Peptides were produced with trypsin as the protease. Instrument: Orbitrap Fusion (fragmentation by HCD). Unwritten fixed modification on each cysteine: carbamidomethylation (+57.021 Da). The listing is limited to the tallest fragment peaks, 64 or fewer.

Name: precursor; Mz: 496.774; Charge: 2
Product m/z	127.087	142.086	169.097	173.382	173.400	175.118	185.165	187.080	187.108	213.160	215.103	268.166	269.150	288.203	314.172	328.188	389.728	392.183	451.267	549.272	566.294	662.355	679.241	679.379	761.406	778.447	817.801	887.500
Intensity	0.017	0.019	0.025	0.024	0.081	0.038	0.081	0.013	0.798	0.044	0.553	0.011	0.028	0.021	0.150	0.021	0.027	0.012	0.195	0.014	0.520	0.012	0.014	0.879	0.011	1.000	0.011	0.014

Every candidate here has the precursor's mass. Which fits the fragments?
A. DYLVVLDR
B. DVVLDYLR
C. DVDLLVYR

Option B, DVVLDYLR.

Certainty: very strong, 99%
Identified fragments:
175.118,y1
185.165,VL-CO internal
187.108,a2
213.160,VL internal
215.103,b2
288.203,y2
314.172,b3
328.188,VLD internal
389.728,y6 2+
392.183,LDY internal
451.267,y3
549.272,y4-NH3
566.294,y4
662.355,y5-NH3
679.379,y5
778.447,y6